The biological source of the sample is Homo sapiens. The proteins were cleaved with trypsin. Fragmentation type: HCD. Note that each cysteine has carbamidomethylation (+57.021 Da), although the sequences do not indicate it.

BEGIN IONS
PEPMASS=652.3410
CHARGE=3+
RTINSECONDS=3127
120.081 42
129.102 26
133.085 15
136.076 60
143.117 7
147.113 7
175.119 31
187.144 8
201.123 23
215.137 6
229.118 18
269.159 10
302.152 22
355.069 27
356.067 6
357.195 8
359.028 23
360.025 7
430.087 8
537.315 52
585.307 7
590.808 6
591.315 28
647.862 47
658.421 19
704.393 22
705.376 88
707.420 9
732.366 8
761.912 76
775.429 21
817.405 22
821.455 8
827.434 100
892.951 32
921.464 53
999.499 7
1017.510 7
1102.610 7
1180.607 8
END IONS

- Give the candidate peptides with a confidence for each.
  LGMMIDLSYASDTLIRR [99%]

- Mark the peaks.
  136.076 → imm(Y)
143.117 → a2
175.119 → y1
187.144 → internal TL-CO
201.123 → internal LS
215.137 → internal TL
229.118 → internal ID
302.152 → b3
591.315 → y10^2+
647.862 → y11^2+
705.376 → y12^2+
761.912 → y13^2+
827.434 → y14^2+
892.951 → y15^2+
921.464 → y16^2+

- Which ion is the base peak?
  Peak at m/z 827.434, assigned y14^2+: the last 14 residues (MIDLSYASDTLIRR), charge 2+.

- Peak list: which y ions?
  y1, y10, y11, y12, y13, y14, y15 and y16.

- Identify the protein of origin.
  Dipeptidase 3 (DPEP3, Q9H4B8), residues 261 to 277.

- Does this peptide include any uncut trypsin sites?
  Uncut after R16; total 1.